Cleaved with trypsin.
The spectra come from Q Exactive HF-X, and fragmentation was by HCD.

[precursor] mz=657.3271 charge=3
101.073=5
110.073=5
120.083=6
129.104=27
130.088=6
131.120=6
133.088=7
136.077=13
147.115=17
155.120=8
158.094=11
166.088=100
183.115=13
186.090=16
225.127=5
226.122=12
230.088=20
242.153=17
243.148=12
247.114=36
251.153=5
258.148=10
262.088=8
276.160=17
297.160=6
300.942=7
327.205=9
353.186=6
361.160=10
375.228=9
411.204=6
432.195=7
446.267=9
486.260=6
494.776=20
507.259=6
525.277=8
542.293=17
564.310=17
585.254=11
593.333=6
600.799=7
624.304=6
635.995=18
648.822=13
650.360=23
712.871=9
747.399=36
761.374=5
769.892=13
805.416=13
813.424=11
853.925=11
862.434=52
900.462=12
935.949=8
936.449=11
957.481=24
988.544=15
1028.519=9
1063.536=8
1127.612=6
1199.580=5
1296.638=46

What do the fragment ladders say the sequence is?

With m/z 657.3271 and charge 3+, the precursor has a neutral mass of 1968.959 Da.

y ions, from the C-terminus, starting at water plus a proton (19.018):
y1 147.115: +128.097 = K
y2 276.160: +129.045 = E
y3 375.228: +99.068 = V
y4 446.267: +71.039 = A
y5 593.333: +147.066 = F
y6 650.360: +57.027 = G
y7 813.424: +163.064 = Y
y8 900.462: +87.038 = S
y9 957.481: +57.019 = G
y10 1028.519: +71.038 = A
y12 1199.580: +171.061 = a gap that could be G + N
y13 1296.638: +97.058 = P
Beyond the last y ion, up to the whole peptide (MH+): 673.33 = a gap that this step does not resolve

b series, N-terminal residue first, counted from a proton (1.007):
b2 247.114: +246.107 = a gap that could be M(+15.99) + V
b3 361.160: +114.046 = N
b4 432.195: +71.035 = A

From b 432.195, y 1296.638 and the neutral mass: 242.14 = a gap that could be E + L/I, or K + N

What the steps support is [246.107]NA[242.14]P[171.061]AGSYGFAVEK; they leave the rest open.

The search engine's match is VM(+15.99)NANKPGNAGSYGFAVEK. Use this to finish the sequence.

VM(+15.99) weighs 246.104, for the gap of 246.107.
NK weighs 242.138, for the gap of 242.14.
GN weighs 171.064, for the gap of 171.061.
The peptide's calculated mass is 1968.936 Da.

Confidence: very strong, 99%
Assigned peaks: 120.083 = imm(F); 129.104 = y1-18; 130.088 = y1-17; 136.077 = imm(Y); 147.115 = y1; 158.094 = internal NA-28; 183.115 = b2-64; 186.090 = internal NA; 243.148 = internal NK; 247.114 = b2; 258.148 = y2-18; 262.088 = internal M(+15.99)N; 276.160 = y2; 297.160 = b3-64; 361.160 = b3; 375.228 = y3; 432.195 = b4; 446.267 = y4; 507.259 = b10(2+); 593.333 = y5; 624.304 = y18(3+); 635.995 = parent-64(3+); 648.822 = y13(2+); 650.360 = y6; 712.871 = y14(2+); 761.374 = y15-17(2+); 769.892 = y15(2+); 805.416 = y16(2+); 813.424 = y7; 853.925 = y17-17(2+); 862.434 = y17(2+); 900.462 = y8; 935.949 = y18(2+); 936.449 = y18(2+) isotope; 957.481 = y9; 1028.519 = y10; 1199.580 = y12; 1296.638 = y13